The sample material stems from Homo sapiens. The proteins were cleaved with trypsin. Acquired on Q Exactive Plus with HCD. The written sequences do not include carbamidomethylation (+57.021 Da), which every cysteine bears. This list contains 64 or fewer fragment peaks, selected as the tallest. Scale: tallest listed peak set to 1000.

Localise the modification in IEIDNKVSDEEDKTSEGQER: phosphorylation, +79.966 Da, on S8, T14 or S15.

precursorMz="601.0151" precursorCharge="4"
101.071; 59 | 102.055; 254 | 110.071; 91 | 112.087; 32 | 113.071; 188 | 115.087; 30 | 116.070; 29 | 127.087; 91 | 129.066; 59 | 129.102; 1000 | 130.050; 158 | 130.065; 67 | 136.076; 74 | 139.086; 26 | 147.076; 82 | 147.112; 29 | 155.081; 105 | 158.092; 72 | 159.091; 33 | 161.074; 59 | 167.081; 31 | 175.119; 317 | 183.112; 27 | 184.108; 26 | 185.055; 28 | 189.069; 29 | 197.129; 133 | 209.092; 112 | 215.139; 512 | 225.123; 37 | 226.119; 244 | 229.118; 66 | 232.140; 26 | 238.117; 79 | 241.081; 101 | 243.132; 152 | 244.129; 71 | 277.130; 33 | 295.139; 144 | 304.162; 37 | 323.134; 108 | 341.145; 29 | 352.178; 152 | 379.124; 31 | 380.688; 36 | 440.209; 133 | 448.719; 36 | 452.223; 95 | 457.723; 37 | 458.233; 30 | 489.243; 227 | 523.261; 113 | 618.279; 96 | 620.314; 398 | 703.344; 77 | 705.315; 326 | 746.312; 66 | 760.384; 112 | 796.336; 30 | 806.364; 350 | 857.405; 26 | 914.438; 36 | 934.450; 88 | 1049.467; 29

There is a fit between y7 at 806.364 and y8 at 934.450 and S8, and none between y7 at 806.364 and y8 at 934.450 and T14. ion(s): y6 at 705.315, y7 at 806.364 and y8 at 934.450 | fits: S8 | does not fit: S15. Position of the modification: S8. Written out: IEIDNKVS[Phospho]DEEDKTSEGQER.

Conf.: 0.99
Explained peaks: a2 = 215.139, y7 = 806.364, y6 = 705.315, y1 = 175.119, imm(E) = 102.055, y4 = 489.243, b2 = 243.132, y5 = 618.279, y8 = 934.450, y1-17 = 158.092, y13-98^2 = 746.312, imm(Q) = 101.071, b2-18 = 225.123, y2 = 304.162, imm(R-17) = 112.087, y9 = 1049.467